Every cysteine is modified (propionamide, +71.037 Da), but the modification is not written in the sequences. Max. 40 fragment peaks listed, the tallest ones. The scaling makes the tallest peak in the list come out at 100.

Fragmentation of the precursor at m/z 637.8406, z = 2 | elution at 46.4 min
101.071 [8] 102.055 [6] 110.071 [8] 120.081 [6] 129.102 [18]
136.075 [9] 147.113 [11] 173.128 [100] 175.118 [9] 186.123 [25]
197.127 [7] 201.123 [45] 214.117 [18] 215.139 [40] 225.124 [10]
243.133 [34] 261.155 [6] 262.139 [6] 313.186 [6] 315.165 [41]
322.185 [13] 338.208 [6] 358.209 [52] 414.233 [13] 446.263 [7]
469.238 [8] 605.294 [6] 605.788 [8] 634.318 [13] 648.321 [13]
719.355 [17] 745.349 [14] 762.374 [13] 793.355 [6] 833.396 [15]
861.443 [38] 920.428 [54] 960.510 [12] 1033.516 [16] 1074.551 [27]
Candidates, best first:
1. TVNVVQFEPNK (99%)
Modifications: none; Cleavages seen: 8 of 10; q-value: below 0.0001; Order not shown by the fragments: T1-V2, F7-E8
Ions assigned:
101.071 [8] [imm(Q)] 102.055 [6] [imm(E)] 110.071 [8] [unassigned] 120.081 [6] [imm(F)] 129.102 [18] [y1-H2O]
136.075 [9] [unassigned] 147.113 [11] [y1] 173.128 [100] [a2] 175.118 [9] [unassigned] 186.123 [25] [internal VN-CO]
197.127 [7] [unassigned] 201.123 [45] [b2] 214.117 [18] [internal VN] 215.139 [40] [unassigned] 225.124 [10] [unassigned]
243.133 [34] [unassigned] 261.155 [6] [y2] 262.139 [6] [unassigned] 313.186 [6] [internal VNV] 315.165 [41] [b3]
322.185 [13] [unassigned] 338.208 [6] [unassigned] 358.209 [52] [y3] 414.233 [13] [b4] 446.263 [7] [unassigned]
469.238 [8] [y4-H2O] 605.294 [6] [unassigned] 605.788 [8] [unassigned] 634.318 [13] [y5] 648.321 [13] [unassigned]
719.355 [17] [unassigned] 745.349 [14] [y6-NH3] 762.374 [13] [y6] 793.355 [6] [unassigned] 833.396 [15] [unassigned]
861.443 [38] [y7] 920.428 [54] [unassigned] 960.510 [12] [y8] 1033.516 [16] [unassigned] 1074.551 [27] [y9]

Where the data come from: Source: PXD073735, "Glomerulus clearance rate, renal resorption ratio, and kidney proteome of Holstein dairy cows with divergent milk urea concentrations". The biological material was derived from Bos taurus. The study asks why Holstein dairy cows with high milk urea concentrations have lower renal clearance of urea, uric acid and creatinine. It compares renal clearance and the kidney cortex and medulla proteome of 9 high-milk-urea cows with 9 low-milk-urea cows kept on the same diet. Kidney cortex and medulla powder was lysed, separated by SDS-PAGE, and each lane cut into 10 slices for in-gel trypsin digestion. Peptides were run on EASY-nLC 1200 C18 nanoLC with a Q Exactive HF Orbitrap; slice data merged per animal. Digestion was done with trypsin. Measurements were performed with Q Exactive HF as the instrument.